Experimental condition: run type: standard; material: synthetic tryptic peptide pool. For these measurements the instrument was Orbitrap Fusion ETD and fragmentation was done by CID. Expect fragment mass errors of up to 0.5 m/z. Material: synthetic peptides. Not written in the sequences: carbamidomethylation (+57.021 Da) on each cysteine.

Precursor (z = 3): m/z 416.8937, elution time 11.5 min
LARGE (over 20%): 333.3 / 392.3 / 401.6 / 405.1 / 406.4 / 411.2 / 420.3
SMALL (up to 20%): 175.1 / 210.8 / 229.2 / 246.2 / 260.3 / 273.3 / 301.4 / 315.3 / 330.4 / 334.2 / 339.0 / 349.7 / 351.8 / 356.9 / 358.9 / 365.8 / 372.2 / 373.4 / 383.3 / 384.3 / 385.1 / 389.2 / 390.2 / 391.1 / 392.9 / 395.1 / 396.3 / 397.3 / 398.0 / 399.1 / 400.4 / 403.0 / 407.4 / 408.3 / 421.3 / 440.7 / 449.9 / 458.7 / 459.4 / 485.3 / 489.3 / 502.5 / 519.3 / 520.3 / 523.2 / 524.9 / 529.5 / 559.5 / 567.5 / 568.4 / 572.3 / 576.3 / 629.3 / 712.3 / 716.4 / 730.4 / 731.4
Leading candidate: LSRGASGTVSSAR (high, 99%)
Calculated monoisotopic mass: 1247.6582 Da
Mass error: +0.8 ppm
Bonds covered: 10 of 12
Peak labels: {"175.1": "y1", "246.2": "y2", "333.3": "y3", "420.3": "y4", "519.3": "y5", "260.3": "y5^2", "524.9": "y11^2", "568.4": "y12^2", "485.3": "b5", "572.3": "b6", "629.3": "b7", "730.4": "b8", "365.8": "b8^2", "458.7": "b10^2", "229.2": "y2-17", "396.3": "b4-18", "397.3": "b4-17", "356.9": "b8-18^2", "406.4": "b9-18^2", "449.9": "b10-18^2", "411.2": "precursor-18^3", "421.3": "y4 M+1", "520.3": "y5 M+1", "731.4": "b8 M+1"}